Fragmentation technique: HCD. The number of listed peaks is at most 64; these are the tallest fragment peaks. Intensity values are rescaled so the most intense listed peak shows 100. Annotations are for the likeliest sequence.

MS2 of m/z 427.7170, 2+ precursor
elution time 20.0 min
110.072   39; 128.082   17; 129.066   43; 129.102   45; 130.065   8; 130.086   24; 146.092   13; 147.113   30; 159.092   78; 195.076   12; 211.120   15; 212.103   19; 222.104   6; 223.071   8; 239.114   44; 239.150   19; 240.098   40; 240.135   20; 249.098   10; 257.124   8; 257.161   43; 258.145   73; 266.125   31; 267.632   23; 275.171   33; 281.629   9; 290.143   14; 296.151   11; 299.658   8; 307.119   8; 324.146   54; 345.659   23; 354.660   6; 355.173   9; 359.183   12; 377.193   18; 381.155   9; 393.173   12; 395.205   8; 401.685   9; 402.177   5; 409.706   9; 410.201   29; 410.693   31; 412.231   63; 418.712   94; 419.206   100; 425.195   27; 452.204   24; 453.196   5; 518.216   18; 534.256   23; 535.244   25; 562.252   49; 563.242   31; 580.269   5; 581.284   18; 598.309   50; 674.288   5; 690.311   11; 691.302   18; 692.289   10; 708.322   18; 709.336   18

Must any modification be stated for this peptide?
No.

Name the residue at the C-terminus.
Lysine (K)

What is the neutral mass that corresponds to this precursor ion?
The m/z less the proton mass (1.00728), all multiplied by 2, is 853.419 Da.

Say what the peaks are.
[(147.11, "y1 +K"), (275.17, "y2 +Q"), (412.23, "y3 +H"), (598.31, "y4 +W"), (299.66, "y4^2+"), (257.12, "b2 +QQ"), (708.32, "b5 +WHQ"), (354.66, "b5^2+"), (129.10, "y1-18"), (130.09, "y1-17"), (257.16, "y2-18"), (258.15, "y2-17"), (395.21, "y3-17"), (581.28, "y4-17"), (709.34, "y5-17"), (355.17, "y5-17^2+"), (239.11, "b2-18"), (240.10, "b2-17"), (425.20, "b3-18"), (562.25, "b4-18"), (281.63, "b4-18^2+"), (690.31, "b5-18"), (345.66, "b5-18^2+"), (418.71, "p-18^2+"), (419.21, "p-17^2+"), (266.13, "internal HQ"), (296.15, "internal WH-28"), (324.15, "internal WH"), (452.20, "internal QWH"), (110.07, "immonium H"), (159.09, "immonium W")]

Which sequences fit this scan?
QQWHQK
Estimated confidence: fairly high, 95%

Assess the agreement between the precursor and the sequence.
Since the calculated m/z is 427.7170, the error works out to 0.0 ppm.

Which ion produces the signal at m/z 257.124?
m/z 257.124 is b2: the first 2 residues (QQ), charge 1+.